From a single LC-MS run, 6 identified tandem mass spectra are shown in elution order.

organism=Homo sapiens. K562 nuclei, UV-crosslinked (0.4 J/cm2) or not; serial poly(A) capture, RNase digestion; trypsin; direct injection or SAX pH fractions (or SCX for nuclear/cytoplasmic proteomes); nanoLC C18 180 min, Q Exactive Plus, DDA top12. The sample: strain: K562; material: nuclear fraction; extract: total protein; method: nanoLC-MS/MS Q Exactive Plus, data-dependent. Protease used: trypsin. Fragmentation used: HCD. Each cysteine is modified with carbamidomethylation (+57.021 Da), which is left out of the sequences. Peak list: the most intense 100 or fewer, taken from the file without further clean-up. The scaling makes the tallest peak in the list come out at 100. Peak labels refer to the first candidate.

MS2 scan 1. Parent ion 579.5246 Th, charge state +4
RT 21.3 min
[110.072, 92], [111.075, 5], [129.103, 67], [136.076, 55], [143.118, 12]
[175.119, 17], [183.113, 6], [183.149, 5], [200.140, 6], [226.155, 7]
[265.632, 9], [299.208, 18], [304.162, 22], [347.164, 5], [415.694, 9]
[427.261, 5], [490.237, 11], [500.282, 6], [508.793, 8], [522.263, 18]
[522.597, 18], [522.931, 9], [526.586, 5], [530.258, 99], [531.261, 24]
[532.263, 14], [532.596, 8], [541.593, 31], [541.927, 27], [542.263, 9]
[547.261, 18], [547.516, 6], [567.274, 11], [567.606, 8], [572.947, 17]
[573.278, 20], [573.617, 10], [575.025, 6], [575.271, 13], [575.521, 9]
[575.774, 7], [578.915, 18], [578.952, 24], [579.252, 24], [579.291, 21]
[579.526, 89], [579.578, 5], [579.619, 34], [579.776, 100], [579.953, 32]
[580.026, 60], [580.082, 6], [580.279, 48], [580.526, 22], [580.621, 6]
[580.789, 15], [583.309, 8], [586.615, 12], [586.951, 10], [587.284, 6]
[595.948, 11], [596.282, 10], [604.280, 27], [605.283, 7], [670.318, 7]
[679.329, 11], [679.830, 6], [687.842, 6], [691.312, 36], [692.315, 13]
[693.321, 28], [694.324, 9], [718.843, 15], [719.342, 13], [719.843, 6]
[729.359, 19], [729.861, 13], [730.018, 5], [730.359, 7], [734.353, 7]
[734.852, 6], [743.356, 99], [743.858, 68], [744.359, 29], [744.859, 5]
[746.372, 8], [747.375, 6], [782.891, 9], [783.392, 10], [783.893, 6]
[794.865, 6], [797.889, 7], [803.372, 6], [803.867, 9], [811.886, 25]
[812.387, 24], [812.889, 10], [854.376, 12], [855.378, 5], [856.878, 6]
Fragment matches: immonium H at 110.072, immonium H M+1 at 111.075, immonium Y at 136.076, y1 at 175.119, y4 2+ at 265.632, y2 at 304.162, y5 2+ at 347.164, y6 2+ at 415.694, y4 at 530.258, y4 M+1 at 531.261, y4 M+2 at 532.263, b16 3+ at 541.593, b16 3+ M+1 at 541.927, b16 3+ M+2 at 542.263, y20 4+ at 547.261, y20 4+ M+1 at 547.516, prec-H2O 4+ at 575.025, prec-NH3 4+ at 575.271, prec-NH3 4+ M+1 at 575.521, prec-NH3 4+ M+2 at 575.774, prec 4+ at 579.526, prec 4+ M+1 at 579.776, prec 4+ M+2 at 580.026, prec 4+ M+3 at 580.279, b17 3+ at 595.948, b17 3+ M+1 at 596.282, b14-H2O 2+ at 670.318, b14 2+ at 679.329, b14 2+ M+1 at 679.830, y5 at 693.321, y5 M+1 at 694.324, b15-H2O 2+ at 734.353, b15-H2O 2+ M+1 at 734.852, b15 2+ at 743.356, b15 2+ M+1 at 743.858, b15 2+ M+2 at 744.359, b15 2+ M+3 at 744.859, y14 2+ at 794.865, b16-NH3 2+ at 803.372, b16-NH3 2+ M+1 at 803.867, b16 2+ at 811.886, b16 2+ M+1 at 812.387, b16 2+ M+2 at 812.889
Call: EGDRGVITDRGGGSQHYPEER, probability 99%
Modifications: none
From protein: SAFB-like transcription modulator (SLTM, Q9NWH9)
Residues: 931-951
Species: Homo sapiens
Neutral mass: 2314.069 Da
Order not shown by the fragments: G2-I7, T8-S14, P18-E19

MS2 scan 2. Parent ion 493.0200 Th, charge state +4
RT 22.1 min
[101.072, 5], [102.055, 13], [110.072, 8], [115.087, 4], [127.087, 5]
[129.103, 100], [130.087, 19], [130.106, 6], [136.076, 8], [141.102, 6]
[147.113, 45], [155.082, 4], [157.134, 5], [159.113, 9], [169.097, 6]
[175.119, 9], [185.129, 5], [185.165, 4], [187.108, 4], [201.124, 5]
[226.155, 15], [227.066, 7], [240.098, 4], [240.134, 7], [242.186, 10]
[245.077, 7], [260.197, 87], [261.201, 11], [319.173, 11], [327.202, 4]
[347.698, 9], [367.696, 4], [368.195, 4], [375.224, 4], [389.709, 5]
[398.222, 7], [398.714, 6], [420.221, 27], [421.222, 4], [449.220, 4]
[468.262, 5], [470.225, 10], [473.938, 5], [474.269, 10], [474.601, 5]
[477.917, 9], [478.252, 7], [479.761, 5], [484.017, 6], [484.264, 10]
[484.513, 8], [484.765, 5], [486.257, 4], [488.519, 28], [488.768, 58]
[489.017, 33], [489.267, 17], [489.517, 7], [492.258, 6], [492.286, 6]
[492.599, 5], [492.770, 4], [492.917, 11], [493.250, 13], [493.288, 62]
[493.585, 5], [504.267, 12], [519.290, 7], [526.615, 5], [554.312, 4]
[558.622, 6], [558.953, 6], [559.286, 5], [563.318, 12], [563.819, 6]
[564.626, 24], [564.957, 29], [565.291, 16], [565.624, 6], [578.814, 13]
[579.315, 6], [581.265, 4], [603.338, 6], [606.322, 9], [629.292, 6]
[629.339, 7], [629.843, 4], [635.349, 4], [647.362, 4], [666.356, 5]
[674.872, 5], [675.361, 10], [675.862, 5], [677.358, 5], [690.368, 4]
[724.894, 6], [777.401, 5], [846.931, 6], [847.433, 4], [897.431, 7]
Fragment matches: a1 at 101.072, immonium E at 102.055, int. GP-CO at 127.087, y1-H2O at 129.103, y1-NH3 at 130.087, y1-H2O M+1 at 130.106, y1 at 147.113, int. GP at 155.082, int. SV-CO at 159.113, int. SV-H2O at 169.097, int. SV at 187.108, int. PK at 226.155, int. ED-H2O at 227.066, b2-H2O at 240.098, y2-H2O at 242.186, int. ED at 245.077, y2 at 260.197, y2 M+1 at 261.201, int. KTP at 327.202, b6-H2O 2+ at 347.698, y3 at 375.224, b7-NH3 2+ at 398.714, b4-NH3 at 470.225, y4-H2O at 486.257, prec-H2O 4+ at 488.519, prec-NH3 4+ at 488.768, prec-NH3 4+ M+1 at 489.017, prec-NH3 4+ M+2 at 489.267, prec-NH3 4+ M+3 at 489.517, y4 at 504.267, y11 2+ at 578.814, y11 2+ M+1 at 579.315, y5 at 603.338, y12 2+ at 629.339, y12 2+ M+1 at 629.843, b13-H2O 2+ at 674.872, b13-NH3 2+ at 675.361, b13-NH3 2+ M+1 at 675.862, y6 at 690.368, b14-NH3 2+ at 724.894, y7 at 777.401, b16-NH3 2+ at 846.931, b16-NH3 2+ M+1 at 847.433
Call: QEKTPKTPKGPSSVEDIK, probability 99%
Modifications: none
From protein: Nucleophosmin (NPM1, P06748)
Residues: 231-248
Species: Homo sapiens
Neutral mass: 1968.051 Da
Order not shown by the fragments: Q1-K6, P8-P11

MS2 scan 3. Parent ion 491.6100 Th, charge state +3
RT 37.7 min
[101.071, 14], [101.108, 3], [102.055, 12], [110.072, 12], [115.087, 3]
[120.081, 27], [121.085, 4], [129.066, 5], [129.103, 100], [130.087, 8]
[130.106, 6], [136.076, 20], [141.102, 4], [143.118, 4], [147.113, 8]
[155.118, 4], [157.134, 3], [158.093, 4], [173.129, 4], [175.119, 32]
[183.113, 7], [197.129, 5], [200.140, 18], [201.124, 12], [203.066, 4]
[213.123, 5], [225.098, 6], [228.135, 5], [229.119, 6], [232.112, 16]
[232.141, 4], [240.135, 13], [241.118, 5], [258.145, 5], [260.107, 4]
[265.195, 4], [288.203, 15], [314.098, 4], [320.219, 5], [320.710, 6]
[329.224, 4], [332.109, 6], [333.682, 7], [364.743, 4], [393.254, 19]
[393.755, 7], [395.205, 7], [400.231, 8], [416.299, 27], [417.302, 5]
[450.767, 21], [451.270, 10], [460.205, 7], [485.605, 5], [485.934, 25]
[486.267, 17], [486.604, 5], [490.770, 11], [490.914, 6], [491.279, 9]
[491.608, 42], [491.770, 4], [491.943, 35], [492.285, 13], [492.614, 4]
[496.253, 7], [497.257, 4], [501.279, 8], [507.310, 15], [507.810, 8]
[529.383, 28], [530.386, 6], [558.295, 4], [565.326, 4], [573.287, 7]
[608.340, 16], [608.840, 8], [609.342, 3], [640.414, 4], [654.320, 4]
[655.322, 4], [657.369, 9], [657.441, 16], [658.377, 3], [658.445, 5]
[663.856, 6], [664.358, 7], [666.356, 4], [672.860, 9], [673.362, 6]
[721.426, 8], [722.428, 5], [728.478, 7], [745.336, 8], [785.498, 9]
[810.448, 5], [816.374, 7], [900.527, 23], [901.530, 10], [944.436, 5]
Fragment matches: immonium Q at 101.071, a1 at 101.108, immonium E at 102.055, int. GA at 129.066, y1-NH3 at 158.093, y1 at 175.119, y3-NH3 2+ at 200.140, int. DL-CO at 201.124, int. SD at 203.066, int. DL at 229.119, b2-H2O at 240.135, b2-NH3 at 241.118, b2 at 258.145, y4 2+ at 265.195, y2 at 288.203, int. ESD-H2O at 314.098, y5-NH3 2+ at 320.710, y5 2+ at 329.224, int. ESD at 332.109, y6 2+ at 364.743, y7 2+ at 393.254, y7 2+ M+1 at 393.755, y3 at 416.299, y3 M+1 at 417.302, y8 2+ at 450.767, y8 2+ M+1 at 451.270, b4 at 460.205, prec-H2O 3+ at 485.605, prec-NH3 3+ at 485.934, prec-NH3 3+ M+1 at 486.267, prec-NH3 3+ M+2 at 486.604, prec 3+ at 491.608, prec 3+ M+1 at 491.943, y9 2+ at 507.310, y9 2+ M+1 at 507.810, y4 at 529.383, y4 M+1 at 530.386, b5 at 573.287, y11 2+ at 608.340, y11 2+ M+1 at 608.840, y11 2+ M+2 at 609.342, y5-NH3 at 640.414, y5 at 657.441, y5 M+1 at 658.445, y12-H2O 2+ at 663.856, y12-H2O 2+ M+1 at 664.358, y12 2+ at 672.860, y12 2+ M+1 at 673.362, y6 at 728.478, b7 at 745.336, y7 at 785.498, b8 at 816.374, y8 at 900.527, y8 M+1 at 901.530, b9 at 944.436
Call: KESDLN(deam)GAQIKLR, probability 90%
Modifications: deamidation on N6
From protein: Lamin-B1 (LMNB1, P20700)
Residues: 124-136
Species: Homo sapiens
Neutral mass: 1471.808 Da
Order not shown by the fragments: S3-D4

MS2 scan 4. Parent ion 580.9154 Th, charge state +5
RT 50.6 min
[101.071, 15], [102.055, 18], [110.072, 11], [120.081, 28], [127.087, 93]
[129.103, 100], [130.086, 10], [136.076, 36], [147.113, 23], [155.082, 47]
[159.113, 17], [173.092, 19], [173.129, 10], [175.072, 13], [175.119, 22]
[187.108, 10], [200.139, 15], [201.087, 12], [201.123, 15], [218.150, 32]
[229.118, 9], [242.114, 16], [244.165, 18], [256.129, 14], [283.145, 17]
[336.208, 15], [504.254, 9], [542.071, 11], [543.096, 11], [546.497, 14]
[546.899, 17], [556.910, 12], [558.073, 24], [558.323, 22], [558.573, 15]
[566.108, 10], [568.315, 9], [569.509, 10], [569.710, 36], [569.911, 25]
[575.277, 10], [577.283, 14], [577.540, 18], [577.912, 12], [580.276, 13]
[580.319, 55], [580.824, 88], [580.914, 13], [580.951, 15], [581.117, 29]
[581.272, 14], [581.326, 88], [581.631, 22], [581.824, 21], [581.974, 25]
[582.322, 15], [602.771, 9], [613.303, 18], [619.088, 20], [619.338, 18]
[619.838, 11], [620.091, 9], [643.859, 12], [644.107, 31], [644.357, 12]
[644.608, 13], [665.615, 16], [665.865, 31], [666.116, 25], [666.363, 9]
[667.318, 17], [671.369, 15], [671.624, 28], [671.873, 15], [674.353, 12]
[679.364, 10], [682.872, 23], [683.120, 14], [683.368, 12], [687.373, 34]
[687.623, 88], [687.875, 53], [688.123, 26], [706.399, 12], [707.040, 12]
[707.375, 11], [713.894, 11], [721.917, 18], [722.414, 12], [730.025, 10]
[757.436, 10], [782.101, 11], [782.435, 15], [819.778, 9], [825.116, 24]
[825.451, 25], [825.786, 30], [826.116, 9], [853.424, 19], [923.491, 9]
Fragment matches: immonium Q at 101.071, immonium E at 102.055, a2 at 127.087, y1-H2O at 129.103, y1-NH3 at 130.086, y1 at 147.113, b2 at 155.082, y2-H2O at 200.139, y2-NH3 at 201.123, y2 at 218.150, b3 at 242.114, y6 2+ at 336.208, y27 5+ at 569.509, prec 5+ at 580.914, prec 5+ M+1 at 581.117, y14 2+ at 721.917, y14 2+ M+1 at 722.414, y15 2+ at 757.436, y22 3+ at 782.101, y22 3+ M+1 at 782.435, y23 3+ at 825.116, y23 3+ M+1 at 825.451, y23 3+ M+2 at 825.786, y23 3+ M+3 at 826.116
Call: GPSSVEDIKAKM(ox)QASIEKGGSLPKVEAK, probability 90%
Modifications: oxidation on M12
From protein: Nucleophosmin (NPM1, P06748)
Residues: 240-267
Species: Homo sapiens
Neutral mass: 2899.541 Da
Order not shown by the fragments: S4-V5, D7-Q13, S15-L22, P23-E26

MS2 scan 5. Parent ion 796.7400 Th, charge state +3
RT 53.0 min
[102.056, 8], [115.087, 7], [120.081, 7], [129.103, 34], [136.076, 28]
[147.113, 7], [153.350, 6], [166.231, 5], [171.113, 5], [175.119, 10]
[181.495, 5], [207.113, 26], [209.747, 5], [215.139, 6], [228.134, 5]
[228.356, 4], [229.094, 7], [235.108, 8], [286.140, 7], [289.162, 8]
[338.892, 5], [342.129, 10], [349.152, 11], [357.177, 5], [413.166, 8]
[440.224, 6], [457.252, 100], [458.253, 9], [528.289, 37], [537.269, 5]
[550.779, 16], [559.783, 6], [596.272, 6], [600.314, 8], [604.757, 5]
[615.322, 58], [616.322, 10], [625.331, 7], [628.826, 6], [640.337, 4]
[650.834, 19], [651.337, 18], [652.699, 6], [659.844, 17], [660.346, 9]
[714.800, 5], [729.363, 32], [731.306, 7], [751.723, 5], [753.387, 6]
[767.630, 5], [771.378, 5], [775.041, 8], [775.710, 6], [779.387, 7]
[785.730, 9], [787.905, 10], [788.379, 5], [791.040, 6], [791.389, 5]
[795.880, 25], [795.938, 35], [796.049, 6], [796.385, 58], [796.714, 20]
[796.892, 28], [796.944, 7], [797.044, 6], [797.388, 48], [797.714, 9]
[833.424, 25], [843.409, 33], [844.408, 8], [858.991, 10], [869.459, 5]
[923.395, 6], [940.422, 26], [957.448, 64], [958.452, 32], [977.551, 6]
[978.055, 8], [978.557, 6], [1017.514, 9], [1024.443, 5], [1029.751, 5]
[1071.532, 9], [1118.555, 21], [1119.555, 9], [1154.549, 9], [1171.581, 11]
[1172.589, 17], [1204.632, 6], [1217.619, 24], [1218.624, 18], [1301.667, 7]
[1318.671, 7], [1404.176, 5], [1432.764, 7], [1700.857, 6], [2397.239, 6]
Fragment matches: immonium Y at 136.076, y1 at 175.119, a2 at 207.113, int. TL at 215.139, int. NL at 228.134, int. NN at 229.094, b2 at 235.108, int. TPS at 286.140, y2 at 289.162, b3 at 349.152, y4-NH3 at 440.224, y4 at 457.252, y4 M+1 at 458.253, y5 at 528.289, b10-H2O 2+ at 550.779, b10 2+ at 559.783, b11-H2O 2+ at 600.314, y6 at 615.322, y6 M+1 at 616.322, b12-H2O 2+ at 650.834, b12-H2O 2+ M+1 at 651.337, b12 2+ at 659.844, b12 2+ M+1 at 660.346, y7 at 729.363, b7 at 833.424, y8 at 843.409, y8 M+1 at 844.408, y9-NH3 at 940.422, y9 at 957.448, y9 M+1 at 958.452, b9 at 1017.514, b10 at 1118.555, b10 M+1 at 1119.555, y11-NH3 at 1154.549, y11 at 1171.581, b11 at 1217.619, b11 M+1 at 1218.624, b12 at 1318.671
Call: AYNLNRTPSTVTLNNNSAPANR, probability 99%
Modifications: none
From protein: Kinase D-interacting substrate of 220 kDa (KIDINS220, Q9ULH0)
Residues: 1673-1694
Species: Homo sapiens
Neutral mass: 2387.198 Da
Order not shown by the fragments: A1-Y2, L4-T7, P8-S9, P19-A20

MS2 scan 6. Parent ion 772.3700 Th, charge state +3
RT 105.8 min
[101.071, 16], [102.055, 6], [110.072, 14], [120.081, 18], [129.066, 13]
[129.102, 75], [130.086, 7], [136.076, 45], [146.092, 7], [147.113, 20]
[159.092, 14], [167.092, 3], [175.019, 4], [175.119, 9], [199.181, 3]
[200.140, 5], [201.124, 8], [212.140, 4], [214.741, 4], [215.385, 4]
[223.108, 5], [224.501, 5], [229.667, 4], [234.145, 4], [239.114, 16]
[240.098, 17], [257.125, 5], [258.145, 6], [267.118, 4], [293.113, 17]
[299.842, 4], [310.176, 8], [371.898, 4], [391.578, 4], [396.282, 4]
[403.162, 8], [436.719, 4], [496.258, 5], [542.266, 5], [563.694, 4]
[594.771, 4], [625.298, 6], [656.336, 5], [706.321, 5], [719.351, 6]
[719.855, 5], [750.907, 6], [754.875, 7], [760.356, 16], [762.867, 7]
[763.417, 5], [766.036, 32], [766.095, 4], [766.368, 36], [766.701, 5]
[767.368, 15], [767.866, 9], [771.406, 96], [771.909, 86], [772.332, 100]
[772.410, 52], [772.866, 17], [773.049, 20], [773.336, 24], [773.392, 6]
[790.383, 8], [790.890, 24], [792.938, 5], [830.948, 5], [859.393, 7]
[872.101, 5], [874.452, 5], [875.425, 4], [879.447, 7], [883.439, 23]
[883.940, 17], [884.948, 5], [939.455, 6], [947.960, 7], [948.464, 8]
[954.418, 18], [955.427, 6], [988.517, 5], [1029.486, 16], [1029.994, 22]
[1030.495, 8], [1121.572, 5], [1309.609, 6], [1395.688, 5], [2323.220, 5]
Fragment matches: a1 at 101.071, immonium E at 102.055, y1-H2O at 129.102, y1-NH3 at 130.086, immonium Y at 136.076, y1 at 147.113, immonium W at 159.092, int. AK at 200.140, b2-H2O at 239.114, b2-NH3 at 240.098, b2 at 257.125, int. SVA at 258.145, int. YE at 293.113, y2 at 310.176, b3-NH3 at 403.162, y3 at 496.258, y4 at 625.298, y11 2+ at 719.351, y11 2+ M+1 at 719.855, y12 2+ at 754.875, prec-H2O 3+ at 766.036, prec-H2O 3+ M+1 at 766.368, prec-H2O 3+ M+2 at 766.701, y13 2+ at 790.383, y13 2+ M+1 at 790.890, b8-H2O at 859.393, y15-H2O 2+ at 874.452, y15 2+ at 883.439, y15 2+ M+1 at 883.940, y16-NH3 2+ at 939.455, y16 2+ at 947.960, y16 2+ M+1 at 948.464, y7 at 954.418, y7 M+1 at 955.427, y17 2+ at 1029.486, y17 2+ M+1 at 1029.994, y17 2+ M+2 at 1030.495, y10 at 1309.609
Call: QQYESVAAKNLQEAEEWYK with an M+1 precursor, probability 90%
Modifications: none
From protein: Vimentin (VIM, P08670)
Residues: 274-292
Species: Homo sapiens
Neutral mass: 2314.088 Da (M+1 peak)
Order not shown by the fragments: S5-V6, N10-Q12, E13-E15